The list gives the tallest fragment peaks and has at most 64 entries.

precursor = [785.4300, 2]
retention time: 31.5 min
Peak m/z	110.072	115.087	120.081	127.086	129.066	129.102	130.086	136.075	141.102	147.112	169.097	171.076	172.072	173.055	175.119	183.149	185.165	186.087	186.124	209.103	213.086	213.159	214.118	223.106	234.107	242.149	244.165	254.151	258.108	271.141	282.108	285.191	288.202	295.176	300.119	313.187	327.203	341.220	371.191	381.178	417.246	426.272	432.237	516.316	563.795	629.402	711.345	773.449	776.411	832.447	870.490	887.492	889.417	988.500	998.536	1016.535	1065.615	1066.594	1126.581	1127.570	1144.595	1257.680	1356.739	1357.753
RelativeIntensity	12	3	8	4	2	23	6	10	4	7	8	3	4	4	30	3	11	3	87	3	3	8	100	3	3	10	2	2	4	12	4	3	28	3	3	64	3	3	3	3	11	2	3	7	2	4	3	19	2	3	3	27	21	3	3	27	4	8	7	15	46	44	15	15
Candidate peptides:
#1 NVVIQENGSLVEIR	0.99
Modifications: none | Monoisotopic mass: 1568.8522 Da | Error: -4.3 ppm | Explained intensity: 76% | Protein's organism: Homo sapiens | Residues the ladder does not order: N1-V2, G8-S9
Fragment assignments: 214.118 = b2 | 186.124 = a2 | 313.187 = b3 | 1144.595 = y10 | 1257.680 = y11 | 175.119 = y1 | 288.202 = y2 | 1016.535 = y9 | 887.492 = y8 | 773.449 = y7 | 1357.753 = y12 M+1 | 1356.739 = y12 | 1127.570 = y10-NH3 | 185.165 = int(VI-CO) | 417.246 = y3 | 242.149 = int(IQ) | 213.159 = int(VI) | 516.316 = y4 | 1126.581 = y10-H2O | 172.072 = int(NG) | 258.108 = int(QE) | 629.402 = y5 | 371.191 = int(IQE) | 998.536 = y9-H2O | 295.176 = b3-H2O | 285.191 = a3 | 341.220 = int(VIQ) | 563.795 = y10-H2O^2 | 426.272 = b4

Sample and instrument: The sample was prepared from Homo sapiens. Experimental condition: material: lung tissue; clinical group: adjacent non-tumor lung; method: label-free LC-MS/MS, Q Exactive, basic reversed-phase fractionation; fraction: bRPLC fraction 12. Fragmentation was carried out by HCD.